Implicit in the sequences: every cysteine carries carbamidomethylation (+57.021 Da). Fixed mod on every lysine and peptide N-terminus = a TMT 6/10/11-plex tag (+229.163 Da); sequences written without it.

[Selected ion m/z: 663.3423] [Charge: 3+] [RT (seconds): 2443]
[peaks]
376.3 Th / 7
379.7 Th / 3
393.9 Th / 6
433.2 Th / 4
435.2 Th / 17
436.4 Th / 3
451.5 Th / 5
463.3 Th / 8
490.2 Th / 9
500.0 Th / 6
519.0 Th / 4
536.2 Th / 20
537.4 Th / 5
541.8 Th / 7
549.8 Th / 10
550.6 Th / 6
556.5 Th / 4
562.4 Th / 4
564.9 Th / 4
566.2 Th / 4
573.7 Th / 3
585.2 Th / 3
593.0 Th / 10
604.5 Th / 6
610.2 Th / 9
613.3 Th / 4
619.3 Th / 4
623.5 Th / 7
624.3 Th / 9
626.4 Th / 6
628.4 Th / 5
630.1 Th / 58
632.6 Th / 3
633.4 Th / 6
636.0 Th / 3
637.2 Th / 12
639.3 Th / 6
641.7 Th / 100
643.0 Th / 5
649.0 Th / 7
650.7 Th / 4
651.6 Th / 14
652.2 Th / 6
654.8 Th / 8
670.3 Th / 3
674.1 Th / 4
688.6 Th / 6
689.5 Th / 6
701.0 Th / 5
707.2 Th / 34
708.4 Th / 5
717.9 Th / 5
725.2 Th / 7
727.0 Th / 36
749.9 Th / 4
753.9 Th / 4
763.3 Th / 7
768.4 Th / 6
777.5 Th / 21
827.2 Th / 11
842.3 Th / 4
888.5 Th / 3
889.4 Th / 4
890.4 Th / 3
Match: TCDTPPPLNNLTPYR
Match confidence: 90%
Runners-up: none
PTMs: only the fixed ones; Chemical formula: C84[13C]4H139N22[15N]O27S; Precursor mass error: +0.7 ppm; Share of listed intensity explained: 42%; Cleavages seen: 5 of 14; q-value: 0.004; From protein: Actin-binding protein WASF2 (WASF2, Q9Y6W5); Residues: 126-140; Termini: one end was not made by the enzyme; Residues whose order the peaks leave open: T1-T4, P6-N9, N10-L11, P13-R15
Annotated peaks: 435.2 [y3], 436.4 [y3 13C], 536.2 [y4], 537.4 [y4 13C], 593.0 [y10^2], 641.7 [y11^2], 707.2 [b4], 708.4 [b4 13C], 727.0 [b11^2], 763.3 [y6], 777.5 [b12^2]

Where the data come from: Source organism: Homo sapiens. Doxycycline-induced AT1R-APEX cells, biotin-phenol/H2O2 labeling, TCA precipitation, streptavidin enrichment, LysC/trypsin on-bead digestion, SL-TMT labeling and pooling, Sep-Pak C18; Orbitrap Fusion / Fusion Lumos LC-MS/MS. The proteins were cleaved with trypsin. Tandem mass spectra were obtained by CID. Fragments were measured at unit resolution, so match them within 0.5 m/z.